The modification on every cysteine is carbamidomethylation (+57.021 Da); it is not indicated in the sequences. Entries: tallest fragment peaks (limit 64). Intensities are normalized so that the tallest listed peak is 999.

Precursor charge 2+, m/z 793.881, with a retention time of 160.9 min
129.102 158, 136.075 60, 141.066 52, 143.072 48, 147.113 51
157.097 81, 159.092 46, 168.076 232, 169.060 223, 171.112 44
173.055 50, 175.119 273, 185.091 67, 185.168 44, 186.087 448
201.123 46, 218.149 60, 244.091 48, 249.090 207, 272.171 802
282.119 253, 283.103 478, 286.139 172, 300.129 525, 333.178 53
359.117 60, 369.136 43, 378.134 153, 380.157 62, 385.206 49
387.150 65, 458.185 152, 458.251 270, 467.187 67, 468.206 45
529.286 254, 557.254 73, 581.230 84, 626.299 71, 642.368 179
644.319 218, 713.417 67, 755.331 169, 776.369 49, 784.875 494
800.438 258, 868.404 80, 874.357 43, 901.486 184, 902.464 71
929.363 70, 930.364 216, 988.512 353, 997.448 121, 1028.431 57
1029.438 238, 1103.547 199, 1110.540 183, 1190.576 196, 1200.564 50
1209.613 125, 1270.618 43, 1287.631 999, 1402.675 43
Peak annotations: 157.097 int(PS-28), 159.092 imm. W, 168.076 b2-18, 169.060 b2-17, 175.119 y1, 185.091 int(PS), 186.087 b2, 272.171 y2, 282.119 b3-18, 283.103 b3-17, 300.129 b3, 380.157 b4-17, 387.150 int(PSDS), 458.251 y3, 467.187 b5-17, 529.286 y4, 581.230 b6-18, 642.368 y5, 644.319 y12^2, 784.875 precursor-18^2, 800.438 y7, 874.357 b9, 901.486 y8, 988.512 y9, 1103.547 y10, 1190.576 y11, 1287.631 y12
Putative IDs:
#1 QGNPSDSTSALAWPR: firm
PTMs: none | Molecular formula: C67H103N21O24 | Monoisotopic mass: 1585.7485 Da | Intensity explained: 69% | Bond coverage: 13 of 14 | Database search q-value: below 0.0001 | Observed mass: 1585.747 Da

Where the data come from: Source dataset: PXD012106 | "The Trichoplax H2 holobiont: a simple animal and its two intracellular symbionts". Origin (species): Trichoplax sp. H2. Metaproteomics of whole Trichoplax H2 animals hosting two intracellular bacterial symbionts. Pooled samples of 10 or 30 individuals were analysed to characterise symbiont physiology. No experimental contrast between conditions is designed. Sample conditions: material: whole animals. Proteins were subjected to digestion with trypsin. The mass spectrometer used was Q Exactive, with HCD as the fragmentation method.